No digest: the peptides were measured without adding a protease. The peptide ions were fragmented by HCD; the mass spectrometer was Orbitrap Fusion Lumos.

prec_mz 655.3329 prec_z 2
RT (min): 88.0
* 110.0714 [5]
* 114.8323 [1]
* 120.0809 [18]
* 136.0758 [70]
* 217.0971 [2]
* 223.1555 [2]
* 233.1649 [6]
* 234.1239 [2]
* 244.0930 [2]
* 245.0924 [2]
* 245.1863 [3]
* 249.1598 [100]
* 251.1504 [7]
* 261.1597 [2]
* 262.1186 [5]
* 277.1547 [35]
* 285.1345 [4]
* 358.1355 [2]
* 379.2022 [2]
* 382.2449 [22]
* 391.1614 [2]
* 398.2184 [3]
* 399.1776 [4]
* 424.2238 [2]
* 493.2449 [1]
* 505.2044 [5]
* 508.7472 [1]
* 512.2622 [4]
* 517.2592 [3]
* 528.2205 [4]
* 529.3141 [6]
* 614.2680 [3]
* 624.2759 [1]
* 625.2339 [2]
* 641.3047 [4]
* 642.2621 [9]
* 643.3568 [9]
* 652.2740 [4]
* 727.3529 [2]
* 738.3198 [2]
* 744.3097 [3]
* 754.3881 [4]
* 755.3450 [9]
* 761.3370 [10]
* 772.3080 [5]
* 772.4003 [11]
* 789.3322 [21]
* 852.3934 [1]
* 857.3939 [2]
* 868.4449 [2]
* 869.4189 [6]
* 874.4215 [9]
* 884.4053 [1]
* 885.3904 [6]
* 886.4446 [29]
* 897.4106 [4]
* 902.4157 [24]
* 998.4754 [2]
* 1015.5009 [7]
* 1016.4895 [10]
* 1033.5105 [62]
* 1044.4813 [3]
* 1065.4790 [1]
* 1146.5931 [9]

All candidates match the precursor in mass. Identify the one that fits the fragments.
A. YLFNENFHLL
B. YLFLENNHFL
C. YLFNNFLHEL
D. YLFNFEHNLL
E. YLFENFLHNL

A, i.e. YLFNENFHLL.

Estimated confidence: 0.99
Peak assignments:
y2 +LL: 245.1863
y3 +H: 382.2449
y4 +F: 529.3141
y5 +N: 643.3568
y6 +E: 772.4003
y7 +N: 886.4446
y8 +F: 1033.5105
y8^2+: 517.2592
y9 +L: 1146.5931
b2 +YL: 277.1547
b3 +F: 424.2238
b8: 1065.4790
y6-18: 754.3881
y7-17: 869.4189
y8-18: 1015.5009
y8-17: 1016.4895
y8-17^2+: 508.7472
a2: 249.1598
internal HL-28: 223.1555
internal LF-28: 233.1649
internal FN-28: 234.1239
internal NE: 244.0930
internal HL: 251.1504
internal LF: 261.1597
internal FN: 262.1186
internal FH: 285.1345
internal NEN: 358.1355
internal FNE: 391.1614
internal FHL: 398.2184
internal NFH: 399.1776
internal FNEN: 505.2044
internal NFHL: 512.2622
internal ENFH: 528.2205
imm(H): 110.0714
imm(F): 120.0809
imm(Y): 136.0758